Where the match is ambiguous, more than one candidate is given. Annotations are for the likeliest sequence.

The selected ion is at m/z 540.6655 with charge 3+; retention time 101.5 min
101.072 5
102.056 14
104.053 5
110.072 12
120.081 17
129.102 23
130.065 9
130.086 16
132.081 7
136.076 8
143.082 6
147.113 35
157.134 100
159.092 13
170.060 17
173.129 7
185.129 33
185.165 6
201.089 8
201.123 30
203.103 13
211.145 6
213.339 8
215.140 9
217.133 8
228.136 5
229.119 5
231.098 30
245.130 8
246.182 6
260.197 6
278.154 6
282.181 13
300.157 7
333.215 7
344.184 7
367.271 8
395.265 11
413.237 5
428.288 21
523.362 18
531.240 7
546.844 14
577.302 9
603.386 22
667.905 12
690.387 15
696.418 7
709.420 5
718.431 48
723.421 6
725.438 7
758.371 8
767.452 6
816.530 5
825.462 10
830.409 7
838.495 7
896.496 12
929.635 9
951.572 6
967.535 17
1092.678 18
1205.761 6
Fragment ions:
- 147.11: y1 +K
- 246.18: y2 +V
- 333.22: y3 +S
- 816.53: y7
- 1092.68: y9 +YL
- 546.84: y9++
- 1205.76: y10 +I
- 603.39: y10++
- 667.91: y11++ +E
- 718.43: y12++ +T
- 185.13: b2 +AI
- 129.10: y1-H2O
- 130.09: y1-NH3
- 428.29: y4-H2O
- 215.14: y4-NH3++
- 709.42: y12-H2O++
- 157.13: a2
- 173.13: int LS-CO
- 201.12: int LS
- 203.10: int TE-CO
- 231.10: int TE
- 344.18: int ITE
- 102.06: E immonium
- 136.08: Y immonium
Best hit: AITEIYLTRLLSVK
Confidence in the match: very high
Molecular formula: C75H130N18O21
Calculated monoisotopic mass: 1618.9658 Da
Share of listed intensity explained: 58%
Measured neutral mass: 1618.975 Da
Order not fixed by the main ion series: A1-I2, Y6-L7, T8-L11
Probable second peptide in the scan: HM(ox)VFLGGAVLADIMK (3+, m/z 539.96): y2 278.15, b4 531.24, y5 577.30, y6 690.39, b7 758.37

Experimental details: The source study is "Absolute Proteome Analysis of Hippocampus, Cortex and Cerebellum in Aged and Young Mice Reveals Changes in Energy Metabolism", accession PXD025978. Sample from Mus musculus. Experimental condition: strain: C57BL/10J; extract: SDS lysate, MED FASP LysC and trypsin digest. For digestion, trypsin was used. Mass spectrometer Q Exactive HF, fragmentation HCD.